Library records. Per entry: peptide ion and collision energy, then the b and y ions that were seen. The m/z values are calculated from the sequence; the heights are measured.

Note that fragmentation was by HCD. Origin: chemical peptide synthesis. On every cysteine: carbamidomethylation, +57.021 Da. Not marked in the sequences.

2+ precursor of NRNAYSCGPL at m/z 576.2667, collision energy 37
132.102; 1 "y1"
229.155; 100 "y2"
271.151; 7 "b2"
286.176; 21 "y3"
353.667; 1 "b6²⁺"
385.194; 4 "b3"
446.207; 1 "y4"
456.231; 20 "b4"
533.239; 1 "y5"
619.295; 22 "b5"
706.327; 13 "b6"
866.357; 11 "b7"
923.379; 55 "b8"

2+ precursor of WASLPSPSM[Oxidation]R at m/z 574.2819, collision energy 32
175.119; 9 "y1"
258.124; 32 "b2"
322.154; 1 "y2"
345.156; 34 "b3"
345.666; 14 "y6²⁺"
402.208; 1 "y7²⁺"
458.240; 2 "b4"
506.239; 10 "y4"
593.271; 6 "y5"
690.324; 100 "y6"
803.408; 6 "y7"
890.440; 27 "y8"
961.477; 8 "y9"

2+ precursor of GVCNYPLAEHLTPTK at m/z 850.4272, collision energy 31
147.113; 7 "y1"
157.097; 8 "b2"
248.160; 6 "y2"
317.128; 16 "b3"
345.213; 34 "y3"
431.171; 7 "b4"
446.261; 17 "y4"
553.814; 9 "y10²⁺"
559.345; 5 "y5"
594.234; 16 "b5"
635.346; 5 "y11²⁺"
696.404; 13 "y6"
772.382; 4 "y13²⁺"
804.371; 1 "b7"
825.446; 10 "y7"
875.408; 1 "b8"
896.484; 11 "y8"
1004.451; 1 "b9"
1009.568; 7 "y9"
1106.620; 100 "y10"
1141.510; 2 "b10"
1254.594; 3 "b11"
1269.684; 10 "y11"
1355.641; 4 "b12"
1383.727; 7 "y12"
1543.757; 2 "y13"

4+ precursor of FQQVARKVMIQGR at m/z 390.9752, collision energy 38
175.119; 100 "y1"
232.140; 21 "y2"
360.199; 55 "y3"
401.234; 7 "b10³⁺"
473.283; 40 "y4"
529.816; 20 "y9²⁺"
579.350; 24 "y10²⁺"
604.324; 31 "y5"
643.380; 7 "y11²⁺"
703.392; 9 "y6"
831.487; 9 "y7"

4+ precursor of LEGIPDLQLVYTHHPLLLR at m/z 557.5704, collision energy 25
175.119; 1 "y1"
243.134; 20 "b2"
300.155; 11 "b3"
306.216; 2 "y5²⁺"
374.745; 1 "y6²⁺"
383.889; 1 "y9³⁺"
413.239; 7 "b4"
416.912; 1 "y10³⁺"
443.275; 2 "y7²⁺"
454.607; 2 "y11³⁺"
493.798; 3 "y8²⁺"
497.293; 1 "y12³⁺"
534.987; 1 "y13³⁺"
573.330; 1 "y14³⁺"
575.330; 15 "y9²⁺"
605.681; 100 "y15³⁺"
611.424; 6 "y5"
624.864; 19 "y10²⁺"
643.375; 2 "y16³⁺"
647.359; 1 "b17³⁺"
662.383; 12 "y17³⁺"
681.406; 24 "y11²⁺"
705.397; 2 "y18³⁺"
738.403; 2 "b7"
745.436; 6 "y12²⁺"
748.483; 2 "y6"
801.978; 2 "y13²⁺"
859.491; 3 "y14²⁺"
866.462; 4 "b8"
908.017; 20 "y15²⁺"

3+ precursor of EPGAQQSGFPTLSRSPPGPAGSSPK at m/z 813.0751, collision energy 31
147.113; 8 "y1"
227.103; 4 "b2"
244.166; 38 "y2"
284.124; 4 "b3"
331.198; 10 "y3"
355.161; 2 "b4"
399.211; 2 "y9²⁺"
418.230; 3 "y4"
447.738; 8 "y10²⁺"
475.251; 7 "y5"
483.220; 3 "b5"
569.304; 2 "y12²⁺"
611.278; 3 "b6"
612.820; 13 "y13²⁺"
643.341; 6 "y7"
669.362; 7 "y14²⁺"
700.362; 4 "y8"
719.886; 7 "y15²⁺"
768.412; 100 "y16²⁺"
797.415; 11 "y9"
841.947; 14 "y17²⁺"
870.457; 46 "y18²⁺"
894.468; 17 "y10"
913.973; 89 "y19²⁺"
978.003; 56 "y20²⁺"
981.500; 7 "y11"
1042.032; 17 "y21²⁺"
1077.551; 4 "y22²⁺"
1097.530; 5 "b23²⁺"
1106.061; 8 "y23²⁺"
1224.633; 3 "y13"
1535.818; 6 "y16"

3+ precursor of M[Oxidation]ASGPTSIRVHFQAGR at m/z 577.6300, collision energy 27
175.119; 6 "y1"
219.080; 29 "b2"
306.112; 5 "b3"
363.133; 2 "b4"
431.236; 2 "y4"
485.770; 1 "y8²⁺"
542.312; 2 "y9²⁺"
578.305; 10 "y5"
585.828; 4 "y10²⁺"
636.352; 3 "y11²⁺"
684.878; 25 "y12²⁺"
713.389; 58 "y13²⁺"
714.856; 1 "b13²⁺"
715.363; 2 "y6"
756.905; 100 "y14²⁺"
792.424; 19 "y15²⁺"

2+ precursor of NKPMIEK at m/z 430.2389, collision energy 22
147.113; 7 "y1"
243.145; 13 "b2"
276.155; 3 "y2"
309.170; 1 "y5²⁺"
373.217; 5 "y6²⁺"
389.239; 2 "y3"
520.280; 1 "y4"
584.323; 2 "b5"
617.333; 100 "y5"
713.365; 5 "b6"
745.428; 1 "y6"

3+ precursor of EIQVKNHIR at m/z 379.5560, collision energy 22
175.119; 15 "y1"
213.135; 16 "y3²⁺"
243.134; 10 "b2"
270.156; 11 "y4²⁺"
288.203; 22 "y2"
334.204; 65 "y5²⁺"
371.193; 3 "b3"
383.738; 100 "y6²⁺"
425.262; 12 "y3"
447.767; 75 "y7²⁺"
539.305; 22 "y4"
667.400; 11 "y5"

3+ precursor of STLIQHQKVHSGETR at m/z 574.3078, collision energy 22
189.087; 8 "b2"
276.167; 49 "y2"
302.171; 10 "b3"
343.664; 10 "y6²⁺"
393.199; 8 "y7²⁺"
415.255; 7 "b4"
518.301; 25 "b9²⁺"
521.275; 8 "y9²⁺"
549.263; 27 "y5"
586.830; 37 "b10²⁺"
589.805; 39 "y10²⁺"
653.834; 54 "y11²⁺"
686.322; 10 "y6"
710.376; 33 "y12²⁺"
723.378; 100 "b13²⁺"

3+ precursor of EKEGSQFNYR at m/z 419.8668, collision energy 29
175.119; 23 "y1"
258.145; 2 "b2"
300.150; 4 "y4²⁺"
338.182; 42 "y2"
387.187; 2 "b3"
436.206; 4 "y7²⁺"
444.209; 1 "b4"
452.225; 100 "y3"
564.775; 1 "y9²⁺"
599.294; 89 "y4"
659.299; 4 "b6"
727.352; 4 "y5"

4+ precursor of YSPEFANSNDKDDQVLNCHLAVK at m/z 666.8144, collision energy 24
147.113; 6 "y1"
243.135; 2 "y6³⁺"
251.103; 30 "b2"
317.218; 3 "y3"
477.763; 2 "y8²⁺"
552.279; 3 "y14³⁺"
619.304; 2 "y16³⁺"
680.997; 7 "y18³⁺"
727.392; 3 "y6"
730.020; 14 "y19³⁺"
773.034; 6 "y20³⁺"
805.385; 100 "y21³⁺"
834.396; 8 "y22³⁺"
841.435; 8 "y7"
928.452; 2 "y16²⁺"
954.519; 3 "y8"
985.473; 2 "y17²⁺"
1020.992; 3 "y18²⁺"
1094.526; 4 "y19²⁺"